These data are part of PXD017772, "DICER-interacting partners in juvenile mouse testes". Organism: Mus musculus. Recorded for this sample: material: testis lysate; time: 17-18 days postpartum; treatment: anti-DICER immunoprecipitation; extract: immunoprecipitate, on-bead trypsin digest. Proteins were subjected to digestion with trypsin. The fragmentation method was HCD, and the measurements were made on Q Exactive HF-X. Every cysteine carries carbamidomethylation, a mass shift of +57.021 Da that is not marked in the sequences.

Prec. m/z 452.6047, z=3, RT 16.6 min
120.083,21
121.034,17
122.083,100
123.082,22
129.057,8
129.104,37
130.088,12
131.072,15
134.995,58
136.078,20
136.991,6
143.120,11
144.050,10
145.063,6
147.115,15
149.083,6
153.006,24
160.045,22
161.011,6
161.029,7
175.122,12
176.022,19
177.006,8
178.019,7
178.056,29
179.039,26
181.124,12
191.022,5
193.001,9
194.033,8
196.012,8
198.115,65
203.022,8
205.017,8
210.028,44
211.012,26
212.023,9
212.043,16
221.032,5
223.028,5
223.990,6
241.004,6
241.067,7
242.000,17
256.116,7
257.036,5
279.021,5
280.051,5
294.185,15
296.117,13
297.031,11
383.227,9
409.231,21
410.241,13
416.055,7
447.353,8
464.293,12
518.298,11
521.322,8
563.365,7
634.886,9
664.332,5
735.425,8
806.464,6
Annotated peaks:
ion	m/z
y1 +K	147.115
y2 +F	294.185
y4 +GL	464.293
y5 +V	563.365
y10^2	521.322
y13^2 +GGL	634.886
b2 +SG	145.063
y1-H2O	129.104
y1-NH3	130.088
imm. F	120.083
Proposed peptide: SGGLHGKGVVGLFK - very likely, 90%
Chemical formula: C62H102N18O16
Theoretical neutral mass: 1354.7721 Da
Mass error: +14.8 ppm
Intensity explained: 15%
Bond coverage: 7 of 13
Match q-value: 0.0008
Protein's organism: Mus musculus
Observed mass: 1354.792 Da